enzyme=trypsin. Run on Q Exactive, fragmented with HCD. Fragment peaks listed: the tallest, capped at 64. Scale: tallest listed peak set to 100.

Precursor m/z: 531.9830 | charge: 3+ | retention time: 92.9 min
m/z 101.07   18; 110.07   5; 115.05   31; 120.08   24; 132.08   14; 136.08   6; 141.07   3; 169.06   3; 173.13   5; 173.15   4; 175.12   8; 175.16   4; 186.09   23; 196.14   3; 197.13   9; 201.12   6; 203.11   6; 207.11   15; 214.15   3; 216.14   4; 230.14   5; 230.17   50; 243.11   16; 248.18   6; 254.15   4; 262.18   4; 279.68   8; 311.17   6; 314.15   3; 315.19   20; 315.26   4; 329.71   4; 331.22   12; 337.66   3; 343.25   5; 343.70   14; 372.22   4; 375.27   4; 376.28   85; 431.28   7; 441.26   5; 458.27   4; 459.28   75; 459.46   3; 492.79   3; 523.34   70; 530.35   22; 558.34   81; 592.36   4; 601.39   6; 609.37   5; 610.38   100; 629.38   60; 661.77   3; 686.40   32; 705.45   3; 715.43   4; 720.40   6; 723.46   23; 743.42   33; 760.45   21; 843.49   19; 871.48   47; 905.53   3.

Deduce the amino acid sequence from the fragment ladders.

Precursor (3+) at m/z 531.9830: neutral mass 1592.927 Da.

y series, reading in from the C-terminus, initial value water plus a proton (19.018):
y1 376.28: +357.26 = K(+229.16)
y2 523.34: +147.06 = F
y3 610.38: +87.04 = S
y4 723.46: +113.08 = L/I
Interval from the last y ion to the full peptide (MH+): 870.47 = an unassigned stretch

Reading the b ions from the N-terminus, with a proton (1.007) as the start:
b1 331.22: +330.21 = T with the terminal +229.16
b2 459.28: +128.06 = Q
b3 558.34: +99.06 = V
b4 629.38: +71.04 = A
b5 686.40: +57.02 = G
b6 743.42: +57.02 = G
b7 871.48: +128.06 = Q

Sequence matched: [TMT6plex]-TQVAGGQLSFK[TMT6plex] (theoretical mass 1592.929 Da). The ladders do not distinguish L from I.

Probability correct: 0.99
Assigned peaks:
ion	m/z
y1	376.28
y2	523.34
y2^2	262.18
y3	610.38
y4	723.46
b1	331.22
b2	459.28
b3	558.34
b4	629.38
b5	686.40
b6	743.42
b7	871.48
y3-18	592.36
y4-18	705.45
b2-18	441.26
a2	431.28
a3	530.35
a4	601.39
a6	715.43
a7	843.49
internal GG	115.05
internal LS-28	173.13
internal GQ	186.09
internal LS	201.12
internal GGQ	243.11
internal AGGQ	314.15
imm. Q	101.07
imm. F	120.08
intact tag	230.17